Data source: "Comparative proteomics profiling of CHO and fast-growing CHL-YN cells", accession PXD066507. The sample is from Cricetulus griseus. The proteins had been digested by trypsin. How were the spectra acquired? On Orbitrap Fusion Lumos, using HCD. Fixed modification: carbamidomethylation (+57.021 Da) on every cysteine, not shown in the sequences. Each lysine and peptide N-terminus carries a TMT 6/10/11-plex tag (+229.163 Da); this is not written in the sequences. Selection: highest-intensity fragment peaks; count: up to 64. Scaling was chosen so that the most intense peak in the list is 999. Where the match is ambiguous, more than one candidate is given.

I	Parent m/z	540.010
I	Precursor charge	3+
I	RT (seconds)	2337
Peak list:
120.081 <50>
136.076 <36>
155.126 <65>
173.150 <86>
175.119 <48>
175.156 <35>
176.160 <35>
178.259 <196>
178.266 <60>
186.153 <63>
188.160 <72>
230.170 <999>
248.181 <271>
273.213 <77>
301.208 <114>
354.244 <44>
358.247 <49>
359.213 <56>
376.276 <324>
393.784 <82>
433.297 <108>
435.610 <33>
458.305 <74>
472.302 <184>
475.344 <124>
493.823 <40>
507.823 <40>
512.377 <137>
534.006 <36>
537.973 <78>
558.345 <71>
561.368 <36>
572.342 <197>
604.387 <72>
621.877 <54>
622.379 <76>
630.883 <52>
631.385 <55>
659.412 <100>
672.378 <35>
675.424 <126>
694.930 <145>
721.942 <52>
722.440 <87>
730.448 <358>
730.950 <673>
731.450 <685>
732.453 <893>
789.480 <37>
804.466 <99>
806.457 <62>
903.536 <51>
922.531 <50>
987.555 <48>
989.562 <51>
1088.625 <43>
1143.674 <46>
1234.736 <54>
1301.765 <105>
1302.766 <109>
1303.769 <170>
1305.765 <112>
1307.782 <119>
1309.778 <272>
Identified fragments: 376.276 [y(1) +K], 475.344 [y(2) +V], 604.387 [y(3) +E], 675.424 [y(4) +A], 804.466 [y(5) +E], 903.536 [y(6) +V], 659.412 [y(8)++ +GK], 301.208 [b(1) +A], 358.247 [b(3)++ +GK], 472.302 [b(5)++ +VE], 507.823 [b(6)++ +A], 1143.674 [b(7) +E], 572.342 [b(7)++], 621.877 [b(8)++ +V], 273.213 [a(1)], 534.006 [p-H2O+++], 230.170 [tag ion], 622.379 [b(8)++ iso1]
Candidate sequences: {"AGKVEAEVK": "high"}
Theoretical neutral mass: 1617.0070 Da
Explained intensity: 31%
Bond coverage: 7 of 8
Precursor neutral mass: 1617.008 Da
Order taken from the database: G2-K3